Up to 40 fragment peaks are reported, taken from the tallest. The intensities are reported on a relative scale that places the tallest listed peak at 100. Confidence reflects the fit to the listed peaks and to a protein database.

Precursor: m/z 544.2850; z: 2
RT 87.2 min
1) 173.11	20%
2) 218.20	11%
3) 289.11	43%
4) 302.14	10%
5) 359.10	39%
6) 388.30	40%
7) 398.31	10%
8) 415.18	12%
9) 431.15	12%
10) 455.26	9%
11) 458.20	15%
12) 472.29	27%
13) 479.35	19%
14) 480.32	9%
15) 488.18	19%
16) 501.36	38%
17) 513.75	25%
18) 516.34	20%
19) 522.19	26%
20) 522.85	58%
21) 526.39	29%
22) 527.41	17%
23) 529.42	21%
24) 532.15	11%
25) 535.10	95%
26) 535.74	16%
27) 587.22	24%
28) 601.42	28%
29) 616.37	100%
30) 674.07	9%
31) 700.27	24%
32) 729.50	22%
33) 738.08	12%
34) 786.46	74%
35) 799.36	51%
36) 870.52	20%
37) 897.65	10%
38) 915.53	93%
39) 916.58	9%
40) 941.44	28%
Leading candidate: (+43.01)-EEGLDIVAAK [very likely, 90%]
PTMs: carbamylation on the N-terminus
Chemical formula: C46H78N12O18
Theoretical neutral mass: 1086.5557 Da
Bonds covered: 9 of 9
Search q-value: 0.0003
Species: Bacillus subtilis
Order not fixed by the main ion series: none
Peak identities: 173.11 is b1; 218.20 is y2; 289.11 is y3; 302.14 is b2; 359.10 is b3; 388.30 is y4; 458.20 is y9 2+; 472.29 is b4; 501.36 is y5; 535.10 is precursor-H2O 2+; 587.22 is b5; 616.37 is y6; 700.27 is b6; 729.50 is y7; 786.46 is y8; 799.36 is b7; 870.52 is b8; 915.53 is y9; 916.58 is y9 iso1; 941.44 is b9

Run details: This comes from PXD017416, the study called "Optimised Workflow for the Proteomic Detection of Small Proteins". This one is from Bacillus subtilis subsp. subtilis str. 168. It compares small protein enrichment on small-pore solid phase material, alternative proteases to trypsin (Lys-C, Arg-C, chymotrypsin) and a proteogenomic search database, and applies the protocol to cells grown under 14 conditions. Recorded for this sample: strain: 168 trp+; material: cells; extract: Lys-C digest; method: LTQ Orbitrap Elite, CID. Enzymatic digestion was performed using trypsin. The fragmentation method was CID. Fragment m/z values are accurate only to about 0.5.